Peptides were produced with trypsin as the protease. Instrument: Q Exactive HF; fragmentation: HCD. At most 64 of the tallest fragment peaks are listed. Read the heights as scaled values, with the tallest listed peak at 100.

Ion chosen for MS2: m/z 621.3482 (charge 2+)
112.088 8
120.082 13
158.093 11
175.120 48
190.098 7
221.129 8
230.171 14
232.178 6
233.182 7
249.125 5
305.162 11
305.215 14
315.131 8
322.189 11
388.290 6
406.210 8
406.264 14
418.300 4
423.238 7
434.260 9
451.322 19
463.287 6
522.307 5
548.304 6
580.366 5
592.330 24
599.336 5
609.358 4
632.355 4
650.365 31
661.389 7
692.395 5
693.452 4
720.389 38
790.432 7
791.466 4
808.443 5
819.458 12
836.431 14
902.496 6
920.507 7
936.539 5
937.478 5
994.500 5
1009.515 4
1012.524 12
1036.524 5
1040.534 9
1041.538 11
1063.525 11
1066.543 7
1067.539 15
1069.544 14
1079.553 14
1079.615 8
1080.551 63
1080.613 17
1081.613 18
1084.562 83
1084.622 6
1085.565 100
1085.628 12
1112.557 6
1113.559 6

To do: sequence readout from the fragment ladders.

A precursor at m/z 621.3482 with charge 2+ means a neutral mass of 1240.682 Da.

y ladder from the C-terminus, baseline water + proton = 19.018:
y1 175.120: +156.102 = R
y2 322.189: +147.069 = F
y3 423.238: +101.049 = T
y4 522.307: +99.069 = V
y5 650.365: +128.058 = Q
y(n) 836.431: +186.066 = a gap that could be W, or A + D, or E + G
Gap between the last y ion and the whole peptide (MH+): 405.26 = T with the terminal +304.21

b fragments, read from the N-terminus, starting with one proton (1.007):
b1 406.264: +405.257 = T with the terminal +304.21
b2 463.287: +57.023 = G
b3 592.330: +129.043 = E
b4 720.389: +128.059 = Q
b5 819.458: +99.069 = V
b6 920.507: +101.049 = T
Subtract the last b ion from the whole peptide (MH+, less water): 303.17 = a gap that could be F + R

The matching sequence is [TMTpro]-TGEQVTFR, which has a calculated mass of 1240.674 Da.

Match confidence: 99%
Peak assignments: y_1 at 175.120; y_2 at 322.189; y_3 at 423.238; y_4 at 522.307; y_5 at 650.365; y_7 at 836.431; b_1 at 406.264; b_2 at 463.287; b_3 at 592.330; b_4 at 720.389; b_5 at 819.458; b_6 at 920.507; y_1-NH3 at 158.093; y_2-NH3 at 305.162; y_3-NH3 at 406.210; y_5-H2O at 632.355; b_6-H2O at 902.496; a_4 at 692.395; a_5 at 791.466; int(GEQ) at 315.131; imm. R-NH3 at 112.088; imm. F at 120.082; whole tag at 305.215